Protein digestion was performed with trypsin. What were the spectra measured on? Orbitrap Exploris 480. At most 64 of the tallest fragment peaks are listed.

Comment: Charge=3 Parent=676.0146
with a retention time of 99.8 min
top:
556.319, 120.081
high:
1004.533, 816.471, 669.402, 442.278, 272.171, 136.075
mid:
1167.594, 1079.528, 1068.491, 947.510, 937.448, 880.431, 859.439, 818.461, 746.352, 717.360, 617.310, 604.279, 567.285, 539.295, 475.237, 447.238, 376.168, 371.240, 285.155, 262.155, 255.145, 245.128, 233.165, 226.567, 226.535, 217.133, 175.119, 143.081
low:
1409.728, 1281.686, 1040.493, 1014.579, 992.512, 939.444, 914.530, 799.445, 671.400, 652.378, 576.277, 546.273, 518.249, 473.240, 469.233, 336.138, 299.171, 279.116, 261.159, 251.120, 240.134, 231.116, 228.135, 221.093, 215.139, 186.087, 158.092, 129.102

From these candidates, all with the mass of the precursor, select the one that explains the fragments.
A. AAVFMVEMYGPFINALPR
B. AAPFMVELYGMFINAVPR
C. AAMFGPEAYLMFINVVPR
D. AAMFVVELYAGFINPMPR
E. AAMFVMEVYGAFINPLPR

AAPFMVELYGMFINAVPR, candidate B. b and y ions that find a matching peak: 3 for A, 17 for B, 4 for C, 3 for D and 3 for E.

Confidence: 99%
Peak labels: 175.119 is y1; 272.171 is y2; 371.240 is y3; 442.278 is y4; 556.319 is y5; 669.402 is y6; 816.471 is y7; 947.510 is y8; 1004.533 is y9; 1167.594 is y10; 1409.728 is y12; 143.081 is b2; 240.134 is b3; 617.310 is b6; 746.352 is b7; 859.439 is b8; 1079.528 is b10; 158.092 is y1-NH3; 255.145 is y2-NH3; 539.295 is y5-NH3; 652.378 is y6-NH3; 799.445 is y7-NH3; 186.087 is internal NA; 217.133 is internal PF-CO; 221.093 is internal YG; 228.135 is internal IN; 231.116 is internal MV; 233.165 is internal FI-CO; 245.128 is internal PF; 251.120 is internal FM-CO; 261.159 is internal FI; 279.116 is internal FM; 285.155 is internal NAV; 299.171 is internal INA; 336.138 is internal GMF; 376.168 is internal PFM; 473.240 is internal MVEL; 475.237 is internal PFMV; 604.279 is internal PFMVE; 717.360 is internal PFMVEL; 120.081 is Imm-F; 136.075 is Imm-Y